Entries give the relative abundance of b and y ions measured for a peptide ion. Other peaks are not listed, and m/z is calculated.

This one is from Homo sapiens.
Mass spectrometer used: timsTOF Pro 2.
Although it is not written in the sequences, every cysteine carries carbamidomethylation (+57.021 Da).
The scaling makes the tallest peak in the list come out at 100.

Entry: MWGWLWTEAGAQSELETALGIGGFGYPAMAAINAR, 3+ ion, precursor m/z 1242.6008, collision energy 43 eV
1) 246.156|90 y2+
2) 375.149|49 b3+
3) 457.747|32 y9++
4) 473.283|100 y4+
5) 544.320|11 y5+
6) 615.357|57 y6+
7) 754.888|38 y15++
8) 783.398|70 y16++
9) 839.940|53 y17++
10) 914.488|68 y9+
11) 961.439|50 b7+
12) 1077.551|28 y10+
13) 1090.481|26 b8+
14) 1134.572|27 y11+
15) 1161.519|11 b9+
16) 1283.142|26 y26++
17) 1289.577|49 b11+
18) 1338.662|11 y13+
19) 1395.684|24 y14+
20) 1678.873|25 y17+

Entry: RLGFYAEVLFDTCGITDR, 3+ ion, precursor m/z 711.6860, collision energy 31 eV
1) 391.194|36 y3+
2) 469.206|57 y8++
3) 561.299|57 y5+
4) 708.383|15 b6+
5) 721.330|33 y6+
6) 822.377|16 y7+
7) 837.425|18 b7+
8) 936.494|100 b8+
9) 937.404|16 y8+
10) 1049.578|54 b9+
11) 1084.473|15 y9+
12) 1629.773|15 b14+

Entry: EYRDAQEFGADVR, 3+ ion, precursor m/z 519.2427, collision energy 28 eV
1) 274.187|85 y2+
2) 318.143|32 b5++
3) 389.214|74 y3+
4) 446.693|25 b7++
5) 460.251|43 y4+
6) 496.743|39 y9++
7) 517.273|100 y5+
8) 520.228|8 b8++
9) 564.241|34 b4+
10) 632.307|8 y11++
11) 635.278|49 b5+
12) 664.341|95 y6+
13) 763.337|21 b6+
14) 793.384|11 y7+
15) 892.380|9 b7+

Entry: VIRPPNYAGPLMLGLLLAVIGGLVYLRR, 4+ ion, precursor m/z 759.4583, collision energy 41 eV
1) 484.769|29 b9++
2) 608.880|98 y11++
3) 677.409|12 b6+
4) 807.017|81 y15++
5) 840.473|86 b7+
6) 911.510|14 b8+
7) 929.079|100 y17++
8) 968.531|58 b9+
9) 1046.647|14 y9+
10) 1065.584|19 b10+
11) 1098.177|32 y21++
12) 1216.752|54 y11+

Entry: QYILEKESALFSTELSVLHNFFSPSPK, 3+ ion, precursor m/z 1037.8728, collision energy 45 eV
1) 405.213|100 b3+
2) 496.258|12 b8++
3) 515.282|26 y5+
4) 518.297|22 b4+
5) 530.764|25 y9++
6) 647.340|21 b5+
7) 661.853|85 b11++
8) 680.356|11 y12++
9) 809.419|25 y7+
10) 1025.536|43 y18++
11) 1060.521|23 y9+
12) 1173.605|56 y10+
13) 1297.661|12 y23++
14) 1322.699|10 b11+
15) 1354.203|19 y24++
16) 1410.745|35 y25++

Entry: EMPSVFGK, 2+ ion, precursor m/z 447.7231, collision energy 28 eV
1) 261.090|21 b2+
2) 351.203|59 y3+
3) 450.271|43 y4+
4) 537.303|100 y5+
5) 634.356|59 y6+

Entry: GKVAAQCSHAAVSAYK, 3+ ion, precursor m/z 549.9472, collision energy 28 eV
1) 285.192|38 b3+
2) 310.176|94 y2+
3) 427.266|17 b5+
4) 467.243|33 y9++
5) 468.245|77 y4+
6) 541.264|66 b11++
7) 547.258|66 y10++
8) 567.314|62 y5+
9) 638.351|58 y6+
10) 646.806|67 y12++
11) 669.833|34 b14++
12) 682.325|100 y13++
13) 709.388|31 y7+
14) 731.859|91 y14++
15) 846.447|19 y8+
16) 1010.484|20 b10+
17) 1093.510|16 y10+

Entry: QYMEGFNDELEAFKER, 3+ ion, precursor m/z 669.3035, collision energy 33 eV
1) 292.129|35 b2+
2) 304.162|46 y2+
3) 325.685|68 y5++
4) 390.206|57 y6++
5) 423.170|41 b3+
6) 432.257|54 y3+
7) 446.748|51 y7++
8) 579.325|36 y4+
9) 609.234|35 b5+
10) 625.804|62 y10++
11) 650.362|65 y5+
12) 699.338|39 y11++
13) 727.849|46 y12++
14) 779.405|68 y6+
15) 792.370|96 y13++
16) 857.891|100 y14++
17) 892.489|58 y7+
18) 1021.531|65 y8+
19) 1136.558|67 y9+
20) 1250.601|67 y10+

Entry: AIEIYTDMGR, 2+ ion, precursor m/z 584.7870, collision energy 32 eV
1) 314.171|40 b3+
2) 363.181|17 y3+
3) 427.255|18 b4+
4) 478.208|7 y4+
5) 579.255|35 y5+
6) 742.319|100 y6+
7) 855.403|37 y7+
8) 984.445|36 y8+

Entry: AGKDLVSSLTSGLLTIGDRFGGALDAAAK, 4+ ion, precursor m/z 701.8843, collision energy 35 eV
1) 289.187|12 y3+
2) 360.224|28 y4+
3) 475.251|12 y5+
4) 485.272|33 b5+
5) 584.340|95 b6+
6) 596.309|100 y12++
7) 615.340|74 b13++
8) 624.820|14 y13++
9) 671.372|28 b7+
10) 681.362|67 y14++
11) 731.886|77 y15++
12) 758.404|14 b8+
13) 871.488|43 b9+
14) 873.481|12 y18++
15) 916.997|64 y19++
16) 967.521|77 y20++
17) 972.536|15 b10+
18) 1016.557|88 b20++
19) 1248.633|42 y13+

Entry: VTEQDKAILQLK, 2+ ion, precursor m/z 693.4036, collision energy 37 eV
1) 260.197|80 y2+
2) 330.166|76 b3+
3) 388.255|56 y3+
4) 458.225|18 b4+
5) 501.340|62 y4+
6) 573.251|93 b5+
7) 614.424|77 y5+
8) 685.461|44 y6+
9) 701.346|100 b6+
10) 772.384|51 b7+
11) 813.556|31 y7+
12) 885.468|17 b8+
13) 928.583|17 y8+
14) 998.552|68 b9+
15) 1056.641|14 y9+
16) 1126.610|18 b10+
17) 1185.684|15 y10+
18) 1239.694|76 b11+
19) 1286.731|37 y11+

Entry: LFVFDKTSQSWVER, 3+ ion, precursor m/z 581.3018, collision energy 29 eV
1) 261.160|47 b2+
2) 403.230|21 y3+
3) 496.743|20 y8++
4) 560.791|50 y9++
5) 589.309|59 y4+
6) 618.304|100 y10++
7) 676.341|24 y5+
8) 691.839|39 y11++
9) 741.373|50 y12++
10) 804.400|9 y6+
11) 814.907|31 y13++
12) 891.432|34 y7+
13) 992.480|69 y8+
14) 1120.575|53 y9+
15) 1235.601|9 y10+
16) 1382.670|11 y11+

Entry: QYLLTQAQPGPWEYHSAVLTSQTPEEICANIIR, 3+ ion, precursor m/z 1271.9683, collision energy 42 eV
1) 746.398|34 y6+
2) 818.441|14 b7+
3) 859.482|74 y7+
4) 946.499|59 b8+
5) 1092.050|34 b19++
6) 1214.620|31 y10+
7) 1250.119|100 b22++
8) 1300.643|60 b23++
9) 1315.667|30 y11+
10) 1434.703|34 y25++
11) 1534.251|14 y27++
12) 1631.806|30 y14+